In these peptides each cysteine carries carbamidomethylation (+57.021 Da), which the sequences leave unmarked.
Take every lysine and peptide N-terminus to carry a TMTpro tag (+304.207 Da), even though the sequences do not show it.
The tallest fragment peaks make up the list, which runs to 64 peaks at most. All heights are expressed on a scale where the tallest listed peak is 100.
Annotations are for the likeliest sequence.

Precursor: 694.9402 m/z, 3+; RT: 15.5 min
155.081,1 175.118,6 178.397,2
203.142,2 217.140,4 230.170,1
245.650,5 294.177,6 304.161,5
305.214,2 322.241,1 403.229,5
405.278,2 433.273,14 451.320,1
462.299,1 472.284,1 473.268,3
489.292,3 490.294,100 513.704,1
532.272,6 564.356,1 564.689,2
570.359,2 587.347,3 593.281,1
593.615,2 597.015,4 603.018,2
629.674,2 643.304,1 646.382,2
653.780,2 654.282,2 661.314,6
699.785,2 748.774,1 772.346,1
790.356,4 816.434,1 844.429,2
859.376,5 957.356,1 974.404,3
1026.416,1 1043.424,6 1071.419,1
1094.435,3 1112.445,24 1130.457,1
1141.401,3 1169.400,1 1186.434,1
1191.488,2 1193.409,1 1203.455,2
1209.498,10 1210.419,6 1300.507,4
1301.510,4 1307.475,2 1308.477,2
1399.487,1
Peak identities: int GP (155.081); y1 (175.118); y2 (304.161); intact tag (305.214); y3 (403.229); a1 (405.278); b1 (433.273); a2 (462.299); b2-H2O (472.284); b2-NH3 (473.268); b2 (490.294); y4 (532.272); b3 (587.347); y5-H2O (643.304); y5 (661.314); y6-H2O (772.346); y6 (790.356); a5 (816.434); b5 (844.429); y7-H3PO4 (859.376); y7 (957.356); y8-H3PO4 (974.404); y9-H3PO4 (1141.401)
Putative peptide: QGPPCS(ph)DS(ph)EEEVER - high
Modifications: phosphorylation on S6 and phosphorylation on S8; Calculated mass: 2081.7975 Da; Intensity explained: 59%; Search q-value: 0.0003; From protein: Ribosomal RNA-processing protein 8 (RRP8, O43159); Taxon: Homo sapiens; Stretches of unproven order: P4-C5, S6-D7

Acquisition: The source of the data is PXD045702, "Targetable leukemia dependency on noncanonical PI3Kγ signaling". The sample was taken from Homo sapiens. Urea lysis, reduction/alkylation, LysC/trypsin digestion, TMTpro-18plex labelling, Fe-NTA phosphopeptide enrichment (mini-phos), StageTip desalting; nanoLC on Accucore C18 column, Orbitrap Fusion Lumos with FAIMSpro, high-resolution MS2. Experimental condition: extract: phosphopeptide enrichment (Fe-NTA). Digestion: trypsin. Which instrument and fragmentation? Orbitrap Fusion Lumos and HCD.